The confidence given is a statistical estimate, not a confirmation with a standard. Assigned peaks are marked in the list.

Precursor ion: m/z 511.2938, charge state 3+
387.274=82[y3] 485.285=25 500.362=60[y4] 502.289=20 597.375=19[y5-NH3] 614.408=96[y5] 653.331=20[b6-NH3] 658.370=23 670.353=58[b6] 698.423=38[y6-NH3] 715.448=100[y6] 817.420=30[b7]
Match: KLQDQGFTNLVLR (0.90)
Formula: C68H114N20O20 | Theoretical neutral mass: 1530.8518 Da | Precursor error: +5.0 ppm | Bond coverage: 5 of 12 | Precursor neutral mass: 1530.860 Da

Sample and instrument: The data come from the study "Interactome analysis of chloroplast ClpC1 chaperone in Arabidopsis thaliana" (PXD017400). Species sampled: Arabidopsis thaliana. Sample conditions: material: rosette leaf, StrepTactin affinity eluate. The digestion used trypsin. The instrument in this experiment was Q Exactive.